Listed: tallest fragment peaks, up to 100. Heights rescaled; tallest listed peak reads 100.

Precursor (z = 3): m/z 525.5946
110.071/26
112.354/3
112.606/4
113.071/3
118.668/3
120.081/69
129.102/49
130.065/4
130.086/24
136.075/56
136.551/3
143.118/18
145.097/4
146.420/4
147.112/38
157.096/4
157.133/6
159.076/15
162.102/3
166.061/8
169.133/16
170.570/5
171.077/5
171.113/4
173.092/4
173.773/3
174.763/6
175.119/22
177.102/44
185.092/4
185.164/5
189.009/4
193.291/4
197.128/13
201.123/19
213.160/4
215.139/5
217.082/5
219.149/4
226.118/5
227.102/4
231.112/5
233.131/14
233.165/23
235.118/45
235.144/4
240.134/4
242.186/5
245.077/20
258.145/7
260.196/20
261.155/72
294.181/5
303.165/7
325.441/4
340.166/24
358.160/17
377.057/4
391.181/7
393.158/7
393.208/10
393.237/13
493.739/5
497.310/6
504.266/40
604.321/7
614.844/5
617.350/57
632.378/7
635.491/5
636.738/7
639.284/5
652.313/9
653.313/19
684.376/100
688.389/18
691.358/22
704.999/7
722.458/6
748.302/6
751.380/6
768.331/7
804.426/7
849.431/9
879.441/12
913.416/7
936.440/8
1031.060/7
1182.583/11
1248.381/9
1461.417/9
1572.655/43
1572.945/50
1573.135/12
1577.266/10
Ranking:
1. SAPHYTETALDEIK [99%]
Elemental formula: C69H107N17O25
Precursor mass error: -0.3 ppm
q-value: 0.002
From protein: non-specific serine/threonine protein kinase (A0A3Q0KEX1)
Stretches of unproven order: S1-A2, P3-H4, Y5-T8, D11-E12
Peak assignments: imm H at 110.071, y1-H2O at 129.102, y1-NH3 at 130.086, imm Y at 136.075, y1 at 147.112, b2 at 159.076, y2-H2O at 242.186, y2 at 260.196, internal-LDE at 358.160, y4 at 504.266, y5 at 617.350, b6-H2O at 639.284, y6 at 688.389, b7-H2O at 768.331, y10 at 1182.583

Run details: The sample derives from Schistosoma mansoni. Experimental condition: material: esophageal fragment of adult worm; time: adult, 45 days after mouse infection. Proteolysis: trypsin. MS instrument: Q Exactive HF.